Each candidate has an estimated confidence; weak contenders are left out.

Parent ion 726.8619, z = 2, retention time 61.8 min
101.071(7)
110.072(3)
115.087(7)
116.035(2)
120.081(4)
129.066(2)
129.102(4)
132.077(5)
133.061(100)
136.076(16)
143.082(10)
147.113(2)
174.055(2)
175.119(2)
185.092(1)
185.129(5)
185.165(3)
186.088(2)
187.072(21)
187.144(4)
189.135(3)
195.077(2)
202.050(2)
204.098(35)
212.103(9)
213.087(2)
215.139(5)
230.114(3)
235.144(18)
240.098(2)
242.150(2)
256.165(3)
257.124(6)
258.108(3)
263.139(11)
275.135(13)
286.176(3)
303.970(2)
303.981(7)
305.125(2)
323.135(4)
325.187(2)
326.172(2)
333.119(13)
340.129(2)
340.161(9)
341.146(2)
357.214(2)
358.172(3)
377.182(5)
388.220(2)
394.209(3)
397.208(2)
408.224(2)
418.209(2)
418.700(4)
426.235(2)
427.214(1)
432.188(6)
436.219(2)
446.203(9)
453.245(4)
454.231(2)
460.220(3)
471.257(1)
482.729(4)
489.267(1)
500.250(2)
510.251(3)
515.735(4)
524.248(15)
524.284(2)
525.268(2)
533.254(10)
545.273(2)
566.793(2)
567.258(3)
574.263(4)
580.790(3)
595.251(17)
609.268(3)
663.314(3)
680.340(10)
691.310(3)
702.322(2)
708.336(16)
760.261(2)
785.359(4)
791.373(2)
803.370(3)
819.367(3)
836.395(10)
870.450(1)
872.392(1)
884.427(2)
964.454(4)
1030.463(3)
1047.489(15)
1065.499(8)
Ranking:
1. YVNW(+31.99)IQQTIAAN (highly likely)
Elemental formula: C65H97N17O21
Mass error: +3.3 ppm
Backbone bonds with an ion: 10 of 11
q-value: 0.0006
Order taken from the database: Y1-V2
Fragment annotation: 101.071: imm Q, 115.087: internal-AA-CO, 116.035: y1-NH3, 133.061: y1, 136.076: imm Y, 143.082: internal-AA, 185.129: internal-IA, 186.088: y2-H2O, 187.072: y2-NH3, 187.144: internal-TI-CO, 204.098: y2, 212.103: internal-QT-H2O, 215.139: internal-TI, 230.114: internal-QT, 235.144: a2, 242.150: internal-IQ, 256.165: internal-IAA, 257.124: y3-H2O, 258.108: y3-NH3, 263.139: b2, 275.135: y3, 286.176: internal-TIA, 305.125: internal-NW(+31.99)-CO, 333.119: internal-NW(+31.99), 340.161: internal-QQT-H2O, 357.214: internal-TIAA, 358.172: internal-QQT, 377.182: b3, 388.220: y4, 432.188: internal-VNW(+31.99), 446.203: internal-NW(+31.99)I, 460.220: internal-W(+31.99)IQ, 471.257: y5-H2O, 489.267: y5, 545.273: internal-VNW(+31.99)I, 567.258: a4, 574.263: internal-NW(+31.99)IQ, 595.251: b4, 680.340: a5, 691.310: b5-NH3, 708.336: b5, 819.367: b6-NH3, 836.395: b6, 964.454: b7, 1047.489: b8-H2O, 1065.499: b8

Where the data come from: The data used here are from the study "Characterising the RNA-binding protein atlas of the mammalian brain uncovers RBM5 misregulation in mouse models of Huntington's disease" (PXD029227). Sample: Mus musculus. Experimental condition: material: brain hemisphere dissociated cells; genotype: wild type (R6/2 littermate); treatment: not cross-linked; extract: oligo(dT) pull-down of RNA-bound peptides; method: Q Exactive HF, C18 nanoLC, DDA. Cleaved with trypsin. Acquired with HCD fragmentation.